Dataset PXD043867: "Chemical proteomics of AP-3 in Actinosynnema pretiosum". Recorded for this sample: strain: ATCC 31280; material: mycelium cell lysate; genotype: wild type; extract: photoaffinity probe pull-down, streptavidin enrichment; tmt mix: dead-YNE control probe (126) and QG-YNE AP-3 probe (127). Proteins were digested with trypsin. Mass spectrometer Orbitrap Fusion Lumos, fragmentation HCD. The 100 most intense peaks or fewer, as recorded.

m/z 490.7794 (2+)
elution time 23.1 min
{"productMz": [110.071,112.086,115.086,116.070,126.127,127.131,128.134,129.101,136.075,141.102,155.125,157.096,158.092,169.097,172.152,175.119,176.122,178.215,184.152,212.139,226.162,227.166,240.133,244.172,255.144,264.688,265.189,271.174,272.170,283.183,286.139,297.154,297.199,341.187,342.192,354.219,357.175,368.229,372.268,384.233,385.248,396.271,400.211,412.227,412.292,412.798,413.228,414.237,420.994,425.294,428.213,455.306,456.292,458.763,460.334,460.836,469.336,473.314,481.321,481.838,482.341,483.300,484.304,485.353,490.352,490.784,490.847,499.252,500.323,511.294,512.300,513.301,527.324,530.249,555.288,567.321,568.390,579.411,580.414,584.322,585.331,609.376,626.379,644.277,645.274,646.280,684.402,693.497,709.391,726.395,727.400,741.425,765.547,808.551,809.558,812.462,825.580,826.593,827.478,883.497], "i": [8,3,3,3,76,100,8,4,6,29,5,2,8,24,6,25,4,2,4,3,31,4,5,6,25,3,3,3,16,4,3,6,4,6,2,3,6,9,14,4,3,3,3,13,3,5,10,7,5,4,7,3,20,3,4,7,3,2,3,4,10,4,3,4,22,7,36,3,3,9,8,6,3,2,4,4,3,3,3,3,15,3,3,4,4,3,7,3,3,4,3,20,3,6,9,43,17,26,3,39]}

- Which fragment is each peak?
  175.119 y1+ +R | 272.170 y2+ +P | 456.292 y4+ +AL | 585.331 y5+ +E | 684.402 y6+ +V | 741.425 y7+ +G | 812.462 y8+ +A | 883.497 y9+ +A | 169.097 b2+ +PA | 240.133 b3+ +A | 297.154 b4+ +G | 709.391 b8+ | 158.092 y1-NH3+ | 255.144 y2-NH3+ | 368.229 y3-NH3+ | 567.321 y5-H2O+ | 141.102 a2+ | 212.139 a3+ | 286.139 internal GVE | 357.175 internal AGVE | 112.086 R-NH3 immonium | 176.122 y1+ isotope

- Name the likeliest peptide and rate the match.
  1. PAAGVEALPR (prob. 99%)